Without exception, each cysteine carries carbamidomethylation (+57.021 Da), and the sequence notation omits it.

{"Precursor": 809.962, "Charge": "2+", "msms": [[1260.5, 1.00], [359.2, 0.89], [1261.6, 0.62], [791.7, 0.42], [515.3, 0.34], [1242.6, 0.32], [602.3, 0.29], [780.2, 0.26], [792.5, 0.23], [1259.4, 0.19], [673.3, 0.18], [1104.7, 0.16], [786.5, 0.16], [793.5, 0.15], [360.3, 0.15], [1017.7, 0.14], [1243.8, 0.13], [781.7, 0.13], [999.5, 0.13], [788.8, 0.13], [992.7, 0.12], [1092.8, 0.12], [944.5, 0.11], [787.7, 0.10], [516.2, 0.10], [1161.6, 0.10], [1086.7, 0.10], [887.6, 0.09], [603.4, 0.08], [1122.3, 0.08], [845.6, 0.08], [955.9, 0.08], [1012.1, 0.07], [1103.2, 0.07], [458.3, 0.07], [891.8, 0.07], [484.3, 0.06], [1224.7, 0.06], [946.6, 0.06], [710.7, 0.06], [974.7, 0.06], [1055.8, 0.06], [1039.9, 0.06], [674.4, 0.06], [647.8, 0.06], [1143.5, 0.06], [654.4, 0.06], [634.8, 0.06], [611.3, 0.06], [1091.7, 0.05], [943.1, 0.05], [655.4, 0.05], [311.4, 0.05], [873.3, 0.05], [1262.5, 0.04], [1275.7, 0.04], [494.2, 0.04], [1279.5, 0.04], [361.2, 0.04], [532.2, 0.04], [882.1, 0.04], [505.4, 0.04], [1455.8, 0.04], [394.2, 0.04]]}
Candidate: VFLRESLEQKLEK (90%)
Chemical formula: C73H123N19O22
Intensity explained: 10%
Bonds covered: 3 of 12
Protein match: Unconventional myosin-X (MYO10, Q9HD67)
Taxon: Homo sapiens
Neutral mass: 1617.909 Da
Ion assignments: b7 (845.6), y7 (887.6), y10-NH3 (1242.6), y10-NH3 13C (1243.8), y10 (1259.4), b12-NH3 (1455.8)

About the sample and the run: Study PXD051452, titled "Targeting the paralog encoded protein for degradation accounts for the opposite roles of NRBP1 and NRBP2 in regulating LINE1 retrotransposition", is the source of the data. This sample is of Homo sapiens origin. Proteolysis: trypsin. Fragment m/z values are accurate only to about 0.5.